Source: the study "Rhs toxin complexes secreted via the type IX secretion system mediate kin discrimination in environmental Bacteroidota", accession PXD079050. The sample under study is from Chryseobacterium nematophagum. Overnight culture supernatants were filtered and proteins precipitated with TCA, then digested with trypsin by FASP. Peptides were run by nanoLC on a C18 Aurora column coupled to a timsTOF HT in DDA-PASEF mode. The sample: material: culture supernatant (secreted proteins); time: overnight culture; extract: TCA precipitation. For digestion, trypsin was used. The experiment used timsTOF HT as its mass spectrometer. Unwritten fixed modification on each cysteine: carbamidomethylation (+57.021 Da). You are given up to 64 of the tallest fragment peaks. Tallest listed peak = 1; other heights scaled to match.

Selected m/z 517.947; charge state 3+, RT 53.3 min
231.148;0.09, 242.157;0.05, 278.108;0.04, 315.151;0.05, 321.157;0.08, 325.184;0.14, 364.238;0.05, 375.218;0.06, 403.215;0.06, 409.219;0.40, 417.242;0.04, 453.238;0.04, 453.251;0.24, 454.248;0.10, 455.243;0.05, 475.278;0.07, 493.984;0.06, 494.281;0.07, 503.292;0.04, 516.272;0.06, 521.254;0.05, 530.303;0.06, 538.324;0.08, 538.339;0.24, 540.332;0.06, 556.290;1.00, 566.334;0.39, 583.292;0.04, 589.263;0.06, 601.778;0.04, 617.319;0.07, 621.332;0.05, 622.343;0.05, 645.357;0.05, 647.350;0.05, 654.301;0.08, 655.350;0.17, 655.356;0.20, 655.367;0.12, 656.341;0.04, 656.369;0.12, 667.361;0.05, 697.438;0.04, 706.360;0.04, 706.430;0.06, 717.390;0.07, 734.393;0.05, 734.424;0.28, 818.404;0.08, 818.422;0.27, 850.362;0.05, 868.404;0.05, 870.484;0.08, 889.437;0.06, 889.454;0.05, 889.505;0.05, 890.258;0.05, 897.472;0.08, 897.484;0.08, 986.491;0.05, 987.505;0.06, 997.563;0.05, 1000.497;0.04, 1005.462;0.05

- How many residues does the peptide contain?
  13 amino acid residues.

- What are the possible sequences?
  1. PNIQLPAYVFAYR, confident, 99%

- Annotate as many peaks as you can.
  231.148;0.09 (none), 242.157;0.05 (none), 278.108;0.04 (none), 315.151;0.05 (none), 321.157;0.08 (y2-NH3), 325.184;0.14 (b3), 364.238;0.05 (none), 375.218;0.06 (none), 403.215;0.06 (none), 409.219;0.40 (y3), 417.242;0.04 (none), 453.238;0.04 (none), 453.251;0.24 (b4), 454.248;0.10 (none), 455.243;0.05 (none), 475.278;0.07 (none), 493.984;0.06 (none), 494.281;0.07 (none), 503.292;0.04 (none), 516.272;0.06 (none), 521.254;0.05 (none), 530.303;0.06 (none), 538.324;0.08 (none), 538.339;0.24 (a5), 540.332;0.06 (none), 556.290;1.00 (y4), 566.334;0.39 (b5), 583.292;0.04 (none), 589.263;0.06 (none), 601.778;0.04 (none), 617.319;0.07 (none), 621.332;0.05 (none), 622.343;0.05 (none), 645.357;0.05 (none), 647.350;0.05 (none), 654.301;0.08 (none), 655.350;0.17 (none), 655.356;0.20 (y5), 655.367;0.12 (none), 656.341;0.04 (none), 656.369;0.12 (none), 667.361;0.05 (none), 697.438;0.04 (none), 706.360;0.04 (none), 706.430;0.06 (a7), 717.390;0.07 (b7-NH3), 734.393;0.05 (none), 734.424;0.28 (b7), 818.404;0.08 (none), 818.422;0.27 (y6), 850.362;0.05 (none), 868.404;0.05 (none), 870.484;0.08 (none), 889.437;0.06 (none), 889.454;0.05 (y7), 889.505;0.05 (none), 890.258;0.05 (none), 897.472;0.08 (none), 897.484;0.08 (b8), 986.491;0.05 (y8), 987.505;0.06 (none), 997.563;0.05 (none), 1000.497;0.04 (none), 1005.462;0.05 (none)

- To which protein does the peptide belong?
  Insulinase family protein (D1631_15235, A0A3M7THZ9), residues 259 to 271 (other genes whose proteins hold it: 1).

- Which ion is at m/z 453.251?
  That's b4 at m/z 453.251, in other words the first 4 residues (PNIQ), charge 1+.

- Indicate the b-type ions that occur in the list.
  b3, b4, b5, b7 and b8.